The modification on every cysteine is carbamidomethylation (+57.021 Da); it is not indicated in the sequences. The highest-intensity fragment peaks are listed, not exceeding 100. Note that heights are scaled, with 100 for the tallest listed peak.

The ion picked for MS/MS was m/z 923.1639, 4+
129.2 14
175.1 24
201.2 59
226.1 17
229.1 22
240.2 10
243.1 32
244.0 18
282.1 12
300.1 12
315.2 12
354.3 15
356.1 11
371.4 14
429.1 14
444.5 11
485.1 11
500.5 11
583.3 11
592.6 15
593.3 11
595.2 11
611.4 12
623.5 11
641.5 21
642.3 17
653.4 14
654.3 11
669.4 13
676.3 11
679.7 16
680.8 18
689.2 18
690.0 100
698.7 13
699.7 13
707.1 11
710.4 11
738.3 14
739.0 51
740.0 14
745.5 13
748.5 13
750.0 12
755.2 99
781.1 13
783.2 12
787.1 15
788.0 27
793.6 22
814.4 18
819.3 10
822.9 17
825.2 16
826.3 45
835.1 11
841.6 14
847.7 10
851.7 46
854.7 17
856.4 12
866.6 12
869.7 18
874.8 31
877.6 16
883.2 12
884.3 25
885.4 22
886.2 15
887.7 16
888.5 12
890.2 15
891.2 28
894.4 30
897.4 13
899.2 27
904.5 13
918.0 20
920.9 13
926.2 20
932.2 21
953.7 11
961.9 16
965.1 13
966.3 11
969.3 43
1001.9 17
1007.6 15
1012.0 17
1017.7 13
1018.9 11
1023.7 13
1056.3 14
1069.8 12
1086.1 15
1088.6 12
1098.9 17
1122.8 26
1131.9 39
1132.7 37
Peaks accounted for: y1+ +R = 175.1, y3+ +LR = 444.5, y4+ +S(ph) = 611.4, y6+ +QS = 826.3, y12++ = 690.0, y16++ = 874.8, y20+++ = 755.2, b2+ +EV = 229.1, b3+ +A = 300.1, b4+ +E = 429.1, b3-H2O+ = 282.1, a2+ = 201.2, y20++ or y21-H3PO4++ = 1131.9
Possible peptides:
#1 EVAENQQNQSSDPEEEKGSQPPPAAESQSS(ph)LRR (likely)
#2 EVAENQQNQSSDPEEEKGSQPPPAAESQS(ph)SLRR (unlikely)
#3 EVAENQQNQSSDPEEEKGSQPPPAAES(ph)QSSLRR (unlikely)
Protein: Band 4.1-like protein 2 (EPB41L2, O43491) | Organism: Homo sapiens | Observed mass: 3688.626 Da

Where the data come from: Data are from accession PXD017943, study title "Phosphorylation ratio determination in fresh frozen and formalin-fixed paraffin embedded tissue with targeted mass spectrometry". Source species: Homo sapiens. Experimental condition: material: formalin-fixed paraffin-embedded brain tissue; clinical group: glioblastoma multiforme. The experiment used Orbitrap Fusion Lumos as its mass spectrometer. MS2 resolution: low (0.5 m/z tolerance).